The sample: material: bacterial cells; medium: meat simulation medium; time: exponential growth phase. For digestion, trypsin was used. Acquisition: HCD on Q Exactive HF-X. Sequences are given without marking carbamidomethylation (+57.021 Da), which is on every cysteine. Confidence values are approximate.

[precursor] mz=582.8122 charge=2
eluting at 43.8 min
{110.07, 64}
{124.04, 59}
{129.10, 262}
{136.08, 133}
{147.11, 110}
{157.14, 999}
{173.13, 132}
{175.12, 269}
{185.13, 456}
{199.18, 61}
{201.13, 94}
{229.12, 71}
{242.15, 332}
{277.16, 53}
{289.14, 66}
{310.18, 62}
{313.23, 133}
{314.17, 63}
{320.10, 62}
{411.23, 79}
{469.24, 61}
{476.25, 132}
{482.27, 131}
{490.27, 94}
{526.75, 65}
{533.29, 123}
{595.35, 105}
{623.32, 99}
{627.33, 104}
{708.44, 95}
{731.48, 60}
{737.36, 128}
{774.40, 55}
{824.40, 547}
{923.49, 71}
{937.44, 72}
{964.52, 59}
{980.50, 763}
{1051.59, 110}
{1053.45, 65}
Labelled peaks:
a2	157.14
y1	175.12
b2	185.13
b3	242.15
y4	476.25
y5	623.32
y6	737.36
y7	824.40
y9	980.50
First choice: AIGVSNFSVDR
Est. probability: 99%
Modified residues: none
Formula: C50H81N15O17
Precursor error: +14.0 ppm
Intensity explained: 57%
Cleavages seen: 7 of 10
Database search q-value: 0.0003
Organism: Carnobacterium maltaromaticum
Neutral mass: 1163.610 Da
Residues whose order the peaks leave open: A1-I2, S8-D10
Another precursor seems to contribute: LAGSQLIATYK [z=2] - y1 147.11, y2 310.18, y3 411.23, y4 482.27, y5 595.35, y6 708.44, y10 1051.59